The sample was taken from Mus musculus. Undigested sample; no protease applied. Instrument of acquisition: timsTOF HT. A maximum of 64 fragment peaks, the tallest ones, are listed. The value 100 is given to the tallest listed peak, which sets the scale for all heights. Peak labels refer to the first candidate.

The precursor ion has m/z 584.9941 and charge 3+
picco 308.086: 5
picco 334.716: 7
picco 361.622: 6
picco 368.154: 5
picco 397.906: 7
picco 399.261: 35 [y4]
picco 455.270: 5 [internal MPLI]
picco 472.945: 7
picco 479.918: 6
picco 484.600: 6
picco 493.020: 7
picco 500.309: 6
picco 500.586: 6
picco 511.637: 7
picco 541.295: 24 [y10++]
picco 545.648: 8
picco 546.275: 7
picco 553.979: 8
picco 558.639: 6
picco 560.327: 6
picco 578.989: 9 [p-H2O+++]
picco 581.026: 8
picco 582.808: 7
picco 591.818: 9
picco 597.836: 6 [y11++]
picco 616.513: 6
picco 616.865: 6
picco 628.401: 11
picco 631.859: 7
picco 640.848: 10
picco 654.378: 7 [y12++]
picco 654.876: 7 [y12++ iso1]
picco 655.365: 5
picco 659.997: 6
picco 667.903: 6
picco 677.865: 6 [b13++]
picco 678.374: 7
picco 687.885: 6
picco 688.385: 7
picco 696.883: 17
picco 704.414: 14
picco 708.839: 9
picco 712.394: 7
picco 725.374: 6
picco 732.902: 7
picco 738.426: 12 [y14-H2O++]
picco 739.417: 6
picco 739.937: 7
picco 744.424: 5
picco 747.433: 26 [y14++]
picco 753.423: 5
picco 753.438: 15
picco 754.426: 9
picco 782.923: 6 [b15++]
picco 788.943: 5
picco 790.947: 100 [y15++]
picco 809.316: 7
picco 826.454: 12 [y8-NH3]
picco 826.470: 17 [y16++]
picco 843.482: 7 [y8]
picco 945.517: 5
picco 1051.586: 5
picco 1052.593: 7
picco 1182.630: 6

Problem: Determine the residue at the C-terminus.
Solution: Glycine [G].

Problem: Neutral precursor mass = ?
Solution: Mass (neutral) 1751.960 Da, computed as (m/z − 1.00728) × 3.

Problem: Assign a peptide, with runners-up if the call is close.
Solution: TASSVLLHTGQKMPLIG
Probability correct: 99%

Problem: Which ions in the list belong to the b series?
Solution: b13 and b15.

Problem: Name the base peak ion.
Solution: m/z: 790.947 | Ion: y15++ | Description: the last 15 residues (SSVLLHTGQKMPLIG), charge 2+

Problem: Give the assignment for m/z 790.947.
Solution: That's y15++ at m/z 790.947, in other words the last 15 residues (SSVLLHTGQKMPLIG), charge 2+.